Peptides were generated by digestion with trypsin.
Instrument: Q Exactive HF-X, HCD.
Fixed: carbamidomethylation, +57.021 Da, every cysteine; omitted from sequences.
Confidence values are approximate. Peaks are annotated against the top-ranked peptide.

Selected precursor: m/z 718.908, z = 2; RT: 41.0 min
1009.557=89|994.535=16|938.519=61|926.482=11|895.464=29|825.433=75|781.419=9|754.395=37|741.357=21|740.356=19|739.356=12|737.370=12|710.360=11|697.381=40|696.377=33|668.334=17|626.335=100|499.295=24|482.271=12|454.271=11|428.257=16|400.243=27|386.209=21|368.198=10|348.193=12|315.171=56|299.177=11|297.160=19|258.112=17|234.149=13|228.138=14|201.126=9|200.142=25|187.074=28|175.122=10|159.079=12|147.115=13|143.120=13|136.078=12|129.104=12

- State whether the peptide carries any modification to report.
  The answer is no.

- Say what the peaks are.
  626.335 (y5); 1009.557 (y9); 825.433 (y7); 938.519 (y8); 315.171 (b3); 754.395 (y6); 200.142 (internal-NI-CO); 499.295 (b5); 386.209 (internal-SNIA); 297.160 (b3-H2O); 428.257 (b4); 228.138 (internal-NI); 737.370 (y6-NH3); 482.271 (b5-NH3); 299.177 (internal-NIA); 175.122 (y1); 201.126 (b2)

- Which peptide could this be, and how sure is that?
  LSNIALAQPEPQR
ID confidence: confident
Could also be: none

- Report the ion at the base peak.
  m/z 626.335 is y5: the last 5 residues (PEPQR), charge 1+.